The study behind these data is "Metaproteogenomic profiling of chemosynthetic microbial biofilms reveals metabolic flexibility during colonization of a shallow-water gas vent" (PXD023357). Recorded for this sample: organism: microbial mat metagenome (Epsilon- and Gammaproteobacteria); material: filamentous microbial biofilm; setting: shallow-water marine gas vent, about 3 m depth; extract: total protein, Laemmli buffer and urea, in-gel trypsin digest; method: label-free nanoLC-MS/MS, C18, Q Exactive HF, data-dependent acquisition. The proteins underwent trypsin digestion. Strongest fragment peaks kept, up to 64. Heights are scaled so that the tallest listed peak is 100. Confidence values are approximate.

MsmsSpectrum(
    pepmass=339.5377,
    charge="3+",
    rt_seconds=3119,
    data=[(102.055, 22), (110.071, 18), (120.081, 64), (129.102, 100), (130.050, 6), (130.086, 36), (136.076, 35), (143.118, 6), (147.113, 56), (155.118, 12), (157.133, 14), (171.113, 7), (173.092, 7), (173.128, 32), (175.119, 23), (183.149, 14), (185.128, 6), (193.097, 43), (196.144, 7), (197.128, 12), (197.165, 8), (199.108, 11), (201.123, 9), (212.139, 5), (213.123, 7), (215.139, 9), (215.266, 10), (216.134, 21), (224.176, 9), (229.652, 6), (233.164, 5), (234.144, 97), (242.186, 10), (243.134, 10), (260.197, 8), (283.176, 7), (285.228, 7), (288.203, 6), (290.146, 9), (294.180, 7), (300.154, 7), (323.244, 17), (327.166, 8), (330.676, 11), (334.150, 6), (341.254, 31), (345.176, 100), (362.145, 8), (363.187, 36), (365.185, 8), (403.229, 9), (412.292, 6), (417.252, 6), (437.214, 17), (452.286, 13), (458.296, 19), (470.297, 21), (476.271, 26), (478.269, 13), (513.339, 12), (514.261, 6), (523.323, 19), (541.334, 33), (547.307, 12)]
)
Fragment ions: imm(E) = 102.055 | y1-H2O = 129.102 | y1-NH3 = 130.086 | y1 = 147.113 | internal-AL-CO = 157.133 | y3-H2O++ = 173.092 | internal-AL = 185.128 | internal-LE-CO = 215.139 | y2-H2O = 216.134 | b2-H2O = 224.176 | y2 = 234.144 | b2 = 242.186 | internal-LE = 243.134 | internal-VEA = 300.154 | b3-H2O = 323.244 | b3 = 341.254 | y3-H2O = 345.176 | y3 = 363.187 | b4-H2O = 452.286 | b4 = 470.297 | y4 = 476.271 | a5 = 513.339 | b5-H2O = 523.323 | b5 = 541.334 | y5 = 547.307
Putative peptide: KLVEALESK [99%]
Modified residues: none; Molecular formula: C45H81N11O15; Calculated mass: 1015.5914 Da; Bonds covered: 7 of 8; Order taken from the database: K1-L2